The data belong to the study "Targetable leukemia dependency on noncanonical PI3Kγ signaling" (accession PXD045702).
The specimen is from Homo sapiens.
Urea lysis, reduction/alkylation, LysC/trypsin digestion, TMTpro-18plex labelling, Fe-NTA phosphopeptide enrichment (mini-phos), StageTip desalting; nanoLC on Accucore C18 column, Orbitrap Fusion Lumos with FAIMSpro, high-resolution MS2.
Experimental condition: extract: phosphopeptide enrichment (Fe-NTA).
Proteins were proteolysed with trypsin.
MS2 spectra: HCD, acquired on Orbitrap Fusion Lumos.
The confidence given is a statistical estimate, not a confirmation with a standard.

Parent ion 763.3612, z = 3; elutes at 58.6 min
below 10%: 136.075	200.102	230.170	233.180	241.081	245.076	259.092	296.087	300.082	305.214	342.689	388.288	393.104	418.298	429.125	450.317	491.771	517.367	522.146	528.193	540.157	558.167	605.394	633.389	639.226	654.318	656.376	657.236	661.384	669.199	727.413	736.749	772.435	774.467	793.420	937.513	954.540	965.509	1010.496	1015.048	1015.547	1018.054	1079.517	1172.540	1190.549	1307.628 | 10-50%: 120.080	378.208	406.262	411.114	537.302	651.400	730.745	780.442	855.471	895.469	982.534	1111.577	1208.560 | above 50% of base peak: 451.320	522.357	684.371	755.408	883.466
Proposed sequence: [+304.2071]-TMFAQVES[+79.9663]DDEEAK[+304.2071] - very strong
Modifications: a TMTpro tag on the N-terminus, phosphorylation on S8 and a TMTpro tag on K14; Chemical formula: C82[13C]14H153N18[15N]4O37PS; Calculated mass: 2287.0576 Da; Error: +1.8 ppm; Share of listed intensity explained: 75%; Protein's organism: Homo sapiens
Interpreted peaks:
mz,ion
120.080,immonium F
200.102,int(AQ)
241.081,int(EE-18)
245.076,int(DE)
259.092,int(EE)
305.214,intact tag
406.262,b1
451.320,y1
522.357,y2
537.302,b2
633.389,y3-18
651.400,y3
654.318,y9-98^2+
656.376,a3
684.371,b3
727.413,a4
755.408,b4
780.442,y4
855.471,a5
883.466,b5
895.469,y5
954.540,a6
965.509,b6-17
982.534,b6
1010.496,y6
1079.517,y7-98
1111.577,b7
1208.560,y8-98
1307.628,y9-98